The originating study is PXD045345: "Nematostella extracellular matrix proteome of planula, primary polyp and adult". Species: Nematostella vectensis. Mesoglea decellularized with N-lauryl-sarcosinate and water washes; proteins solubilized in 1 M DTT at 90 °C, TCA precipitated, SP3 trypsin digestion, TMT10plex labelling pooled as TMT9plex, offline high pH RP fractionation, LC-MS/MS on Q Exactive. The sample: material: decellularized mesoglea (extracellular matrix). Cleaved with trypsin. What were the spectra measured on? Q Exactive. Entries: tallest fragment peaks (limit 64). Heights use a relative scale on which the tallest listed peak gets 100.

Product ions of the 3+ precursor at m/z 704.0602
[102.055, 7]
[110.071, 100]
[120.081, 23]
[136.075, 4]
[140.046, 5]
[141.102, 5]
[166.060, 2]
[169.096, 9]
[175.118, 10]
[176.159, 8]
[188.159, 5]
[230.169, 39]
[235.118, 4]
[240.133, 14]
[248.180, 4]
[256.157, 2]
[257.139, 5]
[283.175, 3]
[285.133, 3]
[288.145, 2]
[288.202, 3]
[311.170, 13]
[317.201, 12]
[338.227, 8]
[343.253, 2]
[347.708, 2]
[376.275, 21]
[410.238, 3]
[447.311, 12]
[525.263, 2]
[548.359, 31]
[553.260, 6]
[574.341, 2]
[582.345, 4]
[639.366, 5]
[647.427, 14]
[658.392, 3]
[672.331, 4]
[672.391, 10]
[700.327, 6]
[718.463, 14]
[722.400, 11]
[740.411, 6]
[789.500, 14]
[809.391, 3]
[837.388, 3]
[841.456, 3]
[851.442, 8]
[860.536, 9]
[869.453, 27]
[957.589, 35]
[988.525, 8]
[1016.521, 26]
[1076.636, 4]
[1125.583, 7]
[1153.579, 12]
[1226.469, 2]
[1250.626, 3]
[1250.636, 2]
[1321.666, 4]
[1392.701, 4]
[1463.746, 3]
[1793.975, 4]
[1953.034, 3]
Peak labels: 376.275 -> y1+ | 447.311 -> y2+ | 548.359 -> y3+ | 647.427 -> y4+ | 718.463 -> y5+ | 789.500 -> y6+ | 860.536 -> y7+ | 957.589 -> y8+ | 1793.975 -> y16+ | 317.201 -> b1+ | 582.345 -> b4+ | 639.366 -> b5+ | 740.411 -> b6+ | 869.453 -> b7+ | 1016.521 -> b8+ | 1153.579 -> b9+ | 1250.636 -> b10+ | 1321.666 -> b11+ | 1392.701 -> b12+ | 1463.746 -> b13+ | 1076.636 -> y9-H2O+ | 722.400 -> b6-H2O+ | 851.442 -> b7-H2O+ | 841.456 -> a7+ | 988.525 -> a8+ | 1125.583 -> a9+ | 141.102 -> int(PA-CO) | 169.096 -> int(PA) | 235.118 -> int(HP) | 240.133 -> int(PAA) | 257.139 -> int(FH-CO) | 285.133 -> int(FH) | 311.170 -> int(PAAA) | 410.238 -> int(PAAAV) | 553.260 -> int(PPAGTE) | 102.055 -> imm(E) | 110.071 -> imm(H) | 120.081 -> imm(F) | 230.169 -> intact tag
Possible identities:
- [TMT6plex]-SPPAGTEFHPAAAVTAK[TMT6plex], probability 99%
Intensity explained: 84%
Bond coverage: 14 of 16
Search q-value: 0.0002
From protein: RRP12-like protein (NEMVEDRAFT_v1g82572, A7RIM7)
Organism: Nematostella vectensis
Precursor neutral mass: 2109.159 Da
Order not shown by the fragments: P2-A4